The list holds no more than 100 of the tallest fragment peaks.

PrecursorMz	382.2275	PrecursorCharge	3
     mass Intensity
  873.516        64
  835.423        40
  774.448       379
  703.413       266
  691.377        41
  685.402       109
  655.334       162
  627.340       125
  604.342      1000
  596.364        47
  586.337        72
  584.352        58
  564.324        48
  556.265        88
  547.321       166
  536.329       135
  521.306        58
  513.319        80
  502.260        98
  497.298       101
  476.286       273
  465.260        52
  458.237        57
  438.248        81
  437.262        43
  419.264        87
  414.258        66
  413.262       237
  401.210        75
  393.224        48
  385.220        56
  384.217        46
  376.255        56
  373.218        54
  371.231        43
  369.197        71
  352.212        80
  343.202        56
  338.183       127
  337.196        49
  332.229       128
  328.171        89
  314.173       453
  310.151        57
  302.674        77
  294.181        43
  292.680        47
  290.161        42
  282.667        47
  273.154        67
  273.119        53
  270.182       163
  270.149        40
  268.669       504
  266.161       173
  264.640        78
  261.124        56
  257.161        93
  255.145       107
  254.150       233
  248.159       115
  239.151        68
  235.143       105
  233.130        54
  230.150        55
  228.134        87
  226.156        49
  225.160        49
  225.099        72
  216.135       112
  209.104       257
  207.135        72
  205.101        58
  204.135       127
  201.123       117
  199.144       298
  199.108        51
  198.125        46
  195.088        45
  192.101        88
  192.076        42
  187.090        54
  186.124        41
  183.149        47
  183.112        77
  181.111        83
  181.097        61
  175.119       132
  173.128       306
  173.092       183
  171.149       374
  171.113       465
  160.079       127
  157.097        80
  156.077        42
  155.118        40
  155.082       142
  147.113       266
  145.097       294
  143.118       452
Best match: ATVVAVGAGSKGK (0.99)
Molecular formula: C49H89N15O16 | Error: -0.4 ppm | Share of listed intensity explained: 37% | Precursor neutral mass: 1143.661 Da | Order not shown by the fragments: A1-T2
Fragment ions: 604.342: y7+, 774.448: y9+, 145.097: a2+, 476.286: y5+, 147.113: y1+, 703.413: y8+, 254.150: b3-H2O+, 173.092: b2+, 547.321: y6+, 270.182: int(VVA), 155.082: b2-H2O+, 332.229: y3+, 204.135: y2+, 685.402: y8-H2O+, 255.145: int(GSK-H2O), 419.264: y4+, 228.134: int(AVG), 352.212: y8++, 302.674: y7++, 586.337: y7-H2O+, 273.154: int(GSK), 873.516: y10+, 343.202: y8-H2O++, 273.119: int(GAGS), 437.262: y10++, 371.231: b4+, 186.124: y2-H2O+

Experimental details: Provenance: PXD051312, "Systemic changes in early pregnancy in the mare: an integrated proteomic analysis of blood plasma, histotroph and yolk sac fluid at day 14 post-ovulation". Material from Equus caballus was analysed. Protein cleavage by trypsin. The technique used to fragment the peptides was HCD.